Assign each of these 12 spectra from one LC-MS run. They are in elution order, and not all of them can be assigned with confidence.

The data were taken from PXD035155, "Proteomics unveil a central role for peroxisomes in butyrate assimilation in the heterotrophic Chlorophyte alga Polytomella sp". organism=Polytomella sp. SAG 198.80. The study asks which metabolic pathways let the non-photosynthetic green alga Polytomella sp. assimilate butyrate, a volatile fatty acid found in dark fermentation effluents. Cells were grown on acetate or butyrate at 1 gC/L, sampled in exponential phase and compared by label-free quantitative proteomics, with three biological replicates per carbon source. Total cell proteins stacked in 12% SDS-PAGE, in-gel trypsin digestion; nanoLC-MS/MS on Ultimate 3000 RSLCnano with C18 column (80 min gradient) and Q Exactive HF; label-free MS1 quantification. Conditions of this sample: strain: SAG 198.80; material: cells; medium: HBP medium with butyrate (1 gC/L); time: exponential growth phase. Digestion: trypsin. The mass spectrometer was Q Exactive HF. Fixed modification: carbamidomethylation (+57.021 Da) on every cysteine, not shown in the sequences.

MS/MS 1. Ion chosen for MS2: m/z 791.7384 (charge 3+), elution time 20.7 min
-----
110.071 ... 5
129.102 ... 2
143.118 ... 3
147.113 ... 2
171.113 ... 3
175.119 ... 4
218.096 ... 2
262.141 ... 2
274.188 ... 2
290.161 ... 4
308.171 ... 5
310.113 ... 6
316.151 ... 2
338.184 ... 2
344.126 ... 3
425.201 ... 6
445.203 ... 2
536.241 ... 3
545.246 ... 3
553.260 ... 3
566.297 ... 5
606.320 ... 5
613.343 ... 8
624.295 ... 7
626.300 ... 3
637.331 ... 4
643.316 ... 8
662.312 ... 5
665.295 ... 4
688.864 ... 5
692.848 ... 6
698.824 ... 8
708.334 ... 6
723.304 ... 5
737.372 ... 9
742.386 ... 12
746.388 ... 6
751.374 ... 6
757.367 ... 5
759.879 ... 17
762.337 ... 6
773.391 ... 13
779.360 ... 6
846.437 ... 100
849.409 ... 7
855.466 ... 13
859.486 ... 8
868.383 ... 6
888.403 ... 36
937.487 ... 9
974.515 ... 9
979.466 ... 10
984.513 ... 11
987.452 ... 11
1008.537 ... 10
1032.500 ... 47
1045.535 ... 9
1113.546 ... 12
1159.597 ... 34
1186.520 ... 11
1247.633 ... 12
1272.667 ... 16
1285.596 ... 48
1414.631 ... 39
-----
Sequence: AVHPASSELNNDKASLLAQYDK as its M+2 isotope
Confidence: confident, 99%
Cleavages seen: 11 of 21; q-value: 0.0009
Peak annotations: 110.071 is immonium H | 129.102 is y_1-H2O | 143.118 is a_2 | 147.113 is y_1 | 171.113 is b_2 | 262.141 is y_2 | 290.161 is b_3-H2O | 308.171 is b_3 | 425.201 is y_3 | 536.241 is y_4-NH3 | 553.260 is y_4 | 624.295 is y_5 | 737.372 is y_6 | 751.374 is a_8 | 779.360 is b_8 | 937.487 is y_8 | 1008.537 is y_9 | 1032.500 is y_19++

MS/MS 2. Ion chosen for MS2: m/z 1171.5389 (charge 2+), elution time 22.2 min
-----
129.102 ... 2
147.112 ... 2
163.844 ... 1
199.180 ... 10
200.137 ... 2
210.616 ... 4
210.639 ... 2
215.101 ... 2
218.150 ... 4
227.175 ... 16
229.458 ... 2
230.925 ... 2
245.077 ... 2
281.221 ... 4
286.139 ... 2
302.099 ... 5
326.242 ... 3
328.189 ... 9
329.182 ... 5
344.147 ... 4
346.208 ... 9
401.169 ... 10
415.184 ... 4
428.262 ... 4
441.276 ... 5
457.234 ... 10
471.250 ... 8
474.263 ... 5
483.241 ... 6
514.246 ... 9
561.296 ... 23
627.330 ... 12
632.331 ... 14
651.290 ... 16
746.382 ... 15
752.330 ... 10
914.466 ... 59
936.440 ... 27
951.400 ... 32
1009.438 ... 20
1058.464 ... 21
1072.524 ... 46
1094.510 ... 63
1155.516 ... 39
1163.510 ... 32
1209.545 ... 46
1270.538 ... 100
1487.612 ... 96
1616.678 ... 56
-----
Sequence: ILVDEGVEYDDGTPANASQQAK with a sodium ion in place of a proton (+21.982 Da); the site is not settled
Confidence: fairly confident, 90%
Peak annotations: 129.102 is y_1-H2O | 147.112 is y_1 | 199.180 is a_2 | 200.137 is y_2-H2O | 215.101 is int(VD) | 218.150 is y_2 | 227.175 is b_2 | 245.077 is int(DE) | 286.139 is int(EGV) | 302.099 is int(DEG) | 326.242 is b_3 | 329.182 is y_3-NH3 | 346.208 is y_3 | 401.169 is int(VDEG) | 415.184 is int(EGVE) | 441.276 is b_4 | 457.234 is y_4-NH3 | 474.263 is y_4 | 561.296 is y_5 | 627.330 is b_6 | 632.331 is y_6 | 746.382 is y_7 | 914.466 is y_9 | 951.400 is y_18++ | 1058.464 is y_20++ | 1072.524 is y_11 | 1209.545 is y_12 | 1270.538 is b_11 | 1487.612 is y_14 | 1616.678 is y_15

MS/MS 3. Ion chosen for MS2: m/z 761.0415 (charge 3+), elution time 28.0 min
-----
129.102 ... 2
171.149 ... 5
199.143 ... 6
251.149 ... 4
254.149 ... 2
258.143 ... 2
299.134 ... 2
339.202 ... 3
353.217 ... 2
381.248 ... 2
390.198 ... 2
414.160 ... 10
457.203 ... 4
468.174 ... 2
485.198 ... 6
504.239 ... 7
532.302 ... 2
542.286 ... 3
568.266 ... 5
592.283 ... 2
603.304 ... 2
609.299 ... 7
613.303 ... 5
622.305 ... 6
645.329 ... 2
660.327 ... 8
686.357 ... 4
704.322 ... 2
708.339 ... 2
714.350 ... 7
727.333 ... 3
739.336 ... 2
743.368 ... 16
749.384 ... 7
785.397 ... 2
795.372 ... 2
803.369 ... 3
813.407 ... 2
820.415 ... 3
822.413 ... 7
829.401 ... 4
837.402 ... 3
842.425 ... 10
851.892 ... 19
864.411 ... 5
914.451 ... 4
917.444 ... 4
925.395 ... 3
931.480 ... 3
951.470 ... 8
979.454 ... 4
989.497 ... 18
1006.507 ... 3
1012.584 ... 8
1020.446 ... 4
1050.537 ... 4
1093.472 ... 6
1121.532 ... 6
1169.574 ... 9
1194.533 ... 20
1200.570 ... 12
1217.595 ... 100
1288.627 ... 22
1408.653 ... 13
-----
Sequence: IHLGDTPHTLTNDDFQELGR as its M+2 isotope
Confidence: fairly confident, 90%
Cleavages seen: 7 of 19; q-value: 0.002
Peak annotations: 251.149 is b_2 | 708.339 is b_13++ | 749.384 is y_6 | 864.411 is y_7 | 979.454 is y_8 | 1093.472 is y_9 | 1194.533 is y_10 | 1408.653 is y_12

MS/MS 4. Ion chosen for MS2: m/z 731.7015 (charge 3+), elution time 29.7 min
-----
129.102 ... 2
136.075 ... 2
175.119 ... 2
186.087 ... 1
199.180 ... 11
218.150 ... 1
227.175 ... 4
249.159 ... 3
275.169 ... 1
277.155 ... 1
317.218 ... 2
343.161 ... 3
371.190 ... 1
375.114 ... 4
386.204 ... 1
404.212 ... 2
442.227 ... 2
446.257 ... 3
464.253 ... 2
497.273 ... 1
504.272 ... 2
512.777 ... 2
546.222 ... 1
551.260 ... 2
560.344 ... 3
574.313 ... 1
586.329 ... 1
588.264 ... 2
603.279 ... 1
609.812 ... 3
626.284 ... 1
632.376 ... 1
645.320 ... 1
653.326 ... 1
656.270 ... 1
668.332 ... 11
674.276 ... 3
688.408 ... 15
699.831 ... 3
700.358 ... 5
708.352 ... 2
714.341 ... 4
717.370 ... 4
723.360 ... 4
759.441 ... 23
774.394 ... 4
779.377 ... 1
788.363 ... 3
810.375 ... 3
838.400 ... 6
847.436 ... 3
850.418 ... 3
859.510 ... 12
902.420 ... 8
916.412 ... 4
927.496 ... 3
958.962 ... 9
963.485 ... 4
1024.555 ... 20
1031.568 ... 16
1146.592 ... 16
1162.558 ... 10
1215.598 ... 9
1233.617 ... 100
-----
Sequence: LYIQARP[Oxidation]M[Oxidation]EDGLAEAVEAGK
Confidence: doubtful, 35%
Other candidates: something else - leaning, 65%
Peak annotations: 129.102 is y_1-H2O | 136.075 is immonium Y | 249.159 is a_2 | 275.169 is y_3 | 277.155 is b_2 | 386.204 is y_4-H2O | 404.212 is y_4 | 574.313 is y_6 | 774.394 is y_8 | 810.375 is b_14++ | 838.400 is y_16++ | 902.420 is y_17++ | 958.962 is y_18++

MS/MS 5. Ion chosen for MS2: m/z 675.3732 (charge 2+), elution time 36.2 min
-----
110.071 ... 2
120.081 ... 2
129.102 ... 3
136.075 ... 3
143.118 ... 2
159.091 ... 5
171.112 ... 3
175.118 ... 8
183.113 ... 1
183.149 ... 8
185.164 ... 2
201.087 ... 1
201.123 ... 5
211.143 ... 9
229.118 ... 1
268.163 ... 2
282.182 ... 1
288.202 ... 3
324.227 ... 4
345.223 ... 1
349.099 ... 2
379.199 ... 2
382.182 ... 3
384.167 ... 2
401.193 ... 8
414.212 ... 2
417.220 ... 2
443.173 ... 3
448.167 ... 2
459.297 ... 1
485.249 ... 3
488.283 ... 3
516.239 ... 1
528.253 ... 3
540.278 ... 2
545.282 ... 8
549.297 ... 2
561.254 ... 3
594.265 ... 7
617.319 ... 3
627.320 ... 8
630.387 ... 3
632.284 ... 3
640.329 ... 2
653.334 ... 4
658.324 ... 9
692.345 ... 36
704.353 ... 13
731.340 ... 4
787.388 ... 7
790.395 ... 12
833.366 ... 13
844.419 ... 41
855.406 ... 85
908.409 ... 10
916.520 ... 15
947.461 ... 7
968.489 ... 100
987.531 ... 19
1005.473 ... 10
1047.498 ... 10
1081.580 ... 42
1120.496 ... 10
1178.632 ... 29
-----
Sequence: VAPLLYFQNQR as its M+1 isotope
Confidence: confident, 99%
Cleavages seen: 8 of 10; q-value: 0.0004
Peak annotations: 120.081 is immonium F | 136.075 is immonium Y | 143.118 is a_2 | 171.112 is b_2 | 175.118 is y_1 | 183.149 is int(PL-CO) | 211.143 is int(PL) | 268.163 is b_3 | 282.182 is int(APL) | 324.227 is int(PLL) | 417.220 is y_3 | 528.253 is y_4-NH3 | 545.282 is y_4 | 692.345 is y_5 | 855.406 is y_6 | 968.489 is y_7 | 1081.580 is y_8 | 1178.632 is y_9

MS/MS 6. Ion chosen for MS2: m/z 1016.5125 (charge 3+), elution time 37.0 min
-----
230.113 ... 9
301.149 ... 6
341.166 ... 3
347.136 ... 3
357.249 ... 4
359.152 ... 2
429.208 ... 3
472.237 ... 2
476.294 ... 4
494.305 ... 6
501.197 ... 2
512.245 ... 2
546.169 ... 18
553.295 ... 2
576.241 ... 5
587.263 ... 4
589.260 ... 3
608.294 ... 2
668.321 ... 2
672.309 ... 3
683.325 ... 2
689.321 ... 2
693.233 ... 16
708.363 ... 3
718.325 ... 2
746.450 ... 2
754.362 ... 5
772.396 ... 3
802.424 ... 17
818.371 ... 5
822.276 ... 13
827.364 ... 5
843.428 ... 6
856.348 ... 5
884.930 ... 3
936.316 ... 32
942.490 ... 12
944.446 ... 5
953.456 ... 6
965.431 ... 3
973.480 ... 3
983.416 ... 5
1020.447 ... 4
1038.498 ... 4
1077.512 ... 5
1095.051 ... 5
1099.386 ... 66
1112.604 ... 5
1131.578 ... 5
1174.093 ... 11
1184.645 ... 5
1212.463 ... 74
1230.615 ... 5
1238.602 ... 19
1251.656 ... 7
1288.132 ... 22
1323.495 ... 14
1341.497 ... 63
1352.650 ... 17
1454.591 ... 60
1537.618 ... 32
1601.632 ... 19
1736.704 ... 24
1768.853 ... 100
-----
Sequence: IGTAEVESALVAHPQCAEAAVVAYDHPIK as its M+1 isotope
Confidence: fairly confident, 90%
Cleavages seen: 14 of 28; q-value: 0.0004
Peak annotations: 230.113 is int(GTA) | 357.249 is y_3 | 359.152 is int(GTAE) | 472.237 is b_5 | 476.294 is y_4-H2O | 494.305 is y_4 | 553.295 is b_6-H2O | 772.396 is y_6 | 843.428 is y_7 | 884.930 is y_16++ | 942.490 is y_8 | 944.446 is y_17-H2O++ | 953.456 is y_17++ | 1038.498 is y_19++ | 1095.051 is y_20++ | 1112.604 is y_10 | 1174.093 is y_22++ | 1238.602 is y_23++ | 1288.132 is y_24++ | 1352.650 is y_25++ | 1768.853 is y_16

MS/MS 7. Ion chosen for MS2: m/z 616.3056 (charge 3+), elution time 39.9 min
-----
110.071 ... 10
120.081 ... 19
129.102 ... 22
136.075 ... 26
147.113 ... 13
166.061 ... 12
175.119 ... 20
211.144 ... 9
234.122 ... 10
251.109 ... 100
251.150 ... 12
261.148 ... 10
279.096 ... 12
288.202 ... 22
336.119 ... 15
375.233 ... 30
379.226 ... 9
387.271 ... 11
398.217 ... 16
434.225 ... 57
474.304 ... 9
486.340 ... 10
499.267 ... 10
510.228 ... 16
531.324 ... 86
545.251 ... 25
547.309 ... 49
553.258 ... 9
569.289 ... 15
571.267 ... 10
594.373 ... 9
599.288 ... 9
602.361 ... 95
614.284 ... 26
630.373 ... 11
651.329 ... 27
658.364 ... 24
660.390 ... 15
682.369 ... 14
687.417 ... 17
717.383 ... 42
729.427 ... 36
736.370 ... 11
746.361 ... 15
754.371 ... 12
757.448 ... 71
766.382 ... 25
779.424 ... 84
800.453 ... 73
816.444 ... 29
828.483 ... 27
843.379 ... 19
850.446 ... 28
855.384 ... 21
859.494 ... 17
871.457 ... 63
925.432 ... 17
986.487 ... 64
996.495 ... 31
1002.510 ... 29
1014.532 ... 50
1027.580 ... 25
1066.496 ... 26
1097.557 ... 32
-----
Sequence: SGLHDWFGEESNVVLR as its M+2 isotope
Confidence: fairly confident, 90%
Cleavages seen: 8 of 15; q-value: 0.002
Peak annotations: 110.071 is immonium H | 120.081 is immonium F | 175.119 is y_1 | 288.202 is y_2 | 387.271 is y_3 | 486.340 is y_4 | 510.228 is b_5 | 687.417 is y_6 | 816.444 is y_7 | 843.379 is b_7 | 1002.510 is y_9

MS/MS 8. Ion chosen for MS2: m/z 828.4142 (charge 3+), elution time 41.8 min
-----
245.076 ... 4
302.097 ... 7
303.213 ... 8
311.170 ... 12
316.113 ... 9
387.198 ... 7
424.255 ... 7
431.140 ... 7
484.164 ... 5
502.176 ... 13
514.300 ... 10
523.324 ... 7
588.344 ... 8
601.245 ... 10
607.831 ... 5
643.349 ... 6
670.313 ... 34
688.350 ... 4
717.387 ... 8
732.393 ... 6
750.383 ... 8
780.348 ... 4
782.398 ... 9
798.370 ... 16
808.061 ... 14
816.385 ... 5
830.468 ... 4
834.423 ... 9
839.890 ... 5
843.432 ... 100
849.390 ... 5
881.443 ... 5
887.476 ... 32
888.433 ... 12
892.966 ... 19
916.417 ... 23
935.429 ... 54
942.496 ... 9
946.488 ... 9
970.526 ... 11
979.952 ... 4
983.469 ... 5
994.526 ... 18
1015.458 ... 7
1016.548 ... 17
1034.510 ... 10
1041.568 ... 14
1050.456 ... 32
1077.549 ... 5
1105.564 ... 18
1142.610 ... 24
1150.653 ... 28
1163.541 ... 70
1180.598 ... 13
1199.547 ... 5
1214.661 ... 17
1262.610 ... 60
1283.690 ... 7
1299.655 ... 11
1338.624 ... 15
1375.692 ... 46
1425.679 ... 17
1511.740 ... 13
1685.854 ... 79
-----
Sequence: DRPEDVGFPPVEPVDVALSSQAR as its M+3 isotope
Confidence: tentative, 60%
Other candidates: something else - tentative, 40%
Peak annotations: 643.349 is y_6-H2O | 732.393 is y_7 | 816.385 is b_15-H2O++ | 916.417 is b_8 | 946.488 is y_9 | 1142.610 is y_11 | 1338.624 is b_12

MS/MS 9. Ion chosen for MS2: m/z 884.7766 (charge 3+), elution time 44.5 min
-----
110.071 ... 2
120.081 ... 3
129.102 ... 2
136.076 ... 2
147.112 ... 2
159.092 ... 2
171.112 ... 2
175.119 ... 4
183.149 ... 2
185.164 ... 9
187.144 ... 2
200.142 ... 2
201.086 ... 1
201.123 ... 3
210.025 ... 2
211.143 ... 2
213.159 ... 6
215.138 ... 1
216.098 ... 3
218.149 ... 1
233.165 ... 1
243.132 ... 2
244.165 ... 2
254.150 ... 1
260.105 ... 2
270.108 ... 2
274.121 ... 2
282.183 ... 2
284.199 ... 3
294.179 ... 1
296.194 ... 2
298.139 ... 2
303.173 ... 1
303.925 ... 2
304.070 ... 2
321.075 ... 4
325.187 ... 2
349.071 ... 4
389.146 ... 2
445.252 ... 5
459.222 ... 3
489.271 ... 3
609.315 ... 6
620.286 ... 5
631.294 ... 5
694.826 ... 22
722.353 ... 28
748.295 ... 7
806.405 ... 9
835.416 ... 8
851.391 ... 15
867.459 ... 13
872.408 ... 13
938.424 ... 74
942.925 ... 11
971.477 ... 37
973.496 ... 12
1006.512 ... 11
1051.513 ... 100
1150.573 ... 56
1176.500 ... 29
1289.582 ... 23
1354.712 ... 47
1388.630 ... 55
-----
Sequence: LVAESMQYHTLDLVLSENYAQAR as its M+1 isotope
Confidence: fairly confident, 90%
Cleavages seen: 10 of 22; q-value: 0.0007
Peak annotations: 110.071 is immonium H | 136.076 is immonium Y | 171.112 is int(VA) | 175.119 is y_1 | 185.164 is a_2 | 187.144 is int(TL-CO) | 201.086 is int(AE) | 201.123 is int(LS) | 213.159 is b_2 | 215.138 is int(TL) | 260.105 is int(MQ) | 284.199 is b_3 | 445.252 is y_4 | 694.826 is b_12++ | 722.353 is y_6 | 851.391 is y_7 | 938.424 is y_8 | 1051.513 is y_9 | 1150.573 is y_10 | 1388.630 is b_12

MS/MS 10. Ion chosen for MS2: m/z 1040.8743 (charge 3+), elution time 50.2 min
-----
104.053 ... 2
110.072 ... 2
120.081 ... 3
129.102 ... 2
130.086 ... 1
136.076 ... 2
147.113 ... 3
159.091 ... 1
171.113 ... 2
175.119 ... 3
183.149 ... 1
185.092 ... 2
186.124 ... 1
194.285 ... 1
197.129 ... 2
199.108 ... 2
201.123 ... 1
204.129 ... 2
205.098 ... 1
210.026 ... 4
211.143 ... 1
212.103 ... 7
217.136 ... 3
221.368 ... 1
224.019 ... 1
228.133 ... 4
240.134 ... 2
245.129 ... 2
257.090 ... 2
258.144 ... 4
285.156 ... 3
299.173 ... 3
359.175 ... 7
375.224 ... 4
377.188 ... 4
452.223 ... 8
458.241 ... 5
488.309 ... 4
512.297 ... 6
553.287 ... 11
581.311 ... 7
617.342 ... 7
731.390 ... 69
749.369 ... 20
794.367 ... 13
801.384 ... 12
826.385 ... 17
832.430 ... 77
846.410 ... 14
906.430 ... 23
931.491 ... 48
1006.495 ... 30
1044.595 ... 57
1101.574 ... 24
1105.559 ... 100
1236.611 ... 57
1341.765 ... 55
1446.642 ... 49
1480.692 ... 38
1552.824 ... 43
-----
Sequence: TNVHPEATVGVMLMSPNPSILVTPTTDLGK as its M+1 isotope
Confidence: fairly confident, 85%
Other candidates: something else - doubtful, 15%
Cleavages seen: 11 of 29; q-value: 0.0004
Peak annotations: 104.053 is immonium M | 110.072 is immonium H | 129.102 is y_1-H2O | 130.086 is y_1-NH3 | 147.113 is y_1 | 171.113 is int(LG) | 185.092 is int(SP) | 186.124 is y_2-H2O | 199.108 is int(TP) | 201.123 is int(TV) | 212.103 is int(PN) | 258.144 is y_5-H2O++ | 452.223 is b_4 | 553.287 is b_11++ | 731.390 is y_7 | 749.369 is b_7 | 832.430 is y_8 | 931.491 is y_9 | 1006.495 is b_10 | 1044.595 is y_10 | 1105.559 is b_11 | 1236.611 is b_12 | 1341.765 is y_13

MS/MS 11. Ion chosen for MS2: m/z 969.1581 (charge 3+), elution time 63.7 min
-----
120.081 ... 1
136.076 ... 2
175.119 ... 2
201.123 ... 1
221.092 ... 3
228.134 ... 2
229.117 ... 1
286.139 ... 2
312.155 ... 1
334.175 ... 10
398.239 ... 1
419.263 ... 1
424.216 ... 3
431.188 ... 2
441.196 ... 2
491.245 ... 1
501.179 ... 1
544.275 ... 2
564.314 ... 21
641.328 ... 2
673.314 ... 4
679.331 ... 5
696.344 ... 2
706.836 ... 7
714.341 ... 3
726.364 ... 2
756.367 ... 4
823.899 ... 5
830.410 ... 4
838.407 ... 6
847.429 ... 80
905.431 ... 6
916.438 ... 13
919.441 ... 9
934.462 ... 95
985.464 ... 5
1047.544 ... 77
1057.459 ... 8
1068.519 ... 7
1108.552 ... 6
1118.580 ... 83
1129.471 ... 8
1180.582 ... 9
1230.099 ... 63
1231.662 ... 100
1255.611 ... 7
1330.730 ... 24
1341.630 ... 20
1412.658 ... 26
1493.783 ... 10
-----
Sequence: YGLLNETQDKLDYVLALSPADFLER with a sodium ion in place of a proton (+21.982 Da) (unlocalised)
Confidence: fairly confident, 90%
Peak annotations: 120.081 is immonium F | 136.076 is immonium Y | 175.119 is y_1 | 201.123 is int(LS) | 221.092 is b_2 | 228.134 is int(LN) | 229.117 is int(LD) | 334.175 is b_3 | 398.239 is int(GLLN) | 424.216 is y_7++ | 431.188 is int(PADF) | 491.245 is int(LDYV) | 544.275 is b_5-NH3 | 564.314 is y_4 | 673.314 is b_6-NH3 | 679.331 is y_5 | 706.836 is b_12++ | 830.410 is y_7-NH3 | 847.429 is y_7 | 916.438 is y_8-H2O | 919.441 is b_8 | 934.462 is y_8 | 1047.544 is y_9 | 1108.552 is y_19++ | 1118.580 is y_10 | 1230.099 is y_21++ | 1231.662 is y_11 | 1330.730 is y_12 | 1412.658 is b_12 | 1493.783 is y_13

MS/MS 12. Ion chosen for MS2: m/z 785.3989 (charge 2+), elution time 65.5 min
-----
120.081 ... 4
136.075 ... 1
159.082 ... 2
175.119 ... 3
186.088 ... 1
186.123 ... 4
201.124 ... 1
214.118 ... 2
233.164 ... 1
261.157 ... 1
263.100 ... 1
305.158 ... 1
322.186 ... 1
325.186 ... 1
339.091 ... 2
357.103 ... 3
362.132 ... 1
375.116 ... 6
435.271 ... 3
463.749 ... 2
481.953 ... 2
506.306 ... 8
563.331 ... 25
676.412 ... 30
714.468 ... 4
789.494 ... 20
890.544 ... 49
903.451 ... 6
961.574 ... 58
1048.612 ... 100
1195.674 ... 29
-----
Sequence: N[Deamidated]GSDFSATILGALFR
Confidence: fairly confident, 90%
Error: -0.1 ppm; Cleavages seen: 11 of 14
Peak annotations: 120.081 is immonium F | 175.119 is y_1 | 233.164 is int(LF-CO) | 261.157 is int(LF) | 263.100 is int(DF) | 305.158 is y_2-NH3 | 322.186 is y_2 | 357.103 is b_4-H2O | 375.116 is b_4 | 435.271 is y_3 | 506.306 is y_4 | 563.331 is y_5 | 676.412 is y_6 | 789.494 is y_7 | 890.544 is y_8 | 961.574 is y_9 | 1048.612 is y_10 | 1195.674 is y_11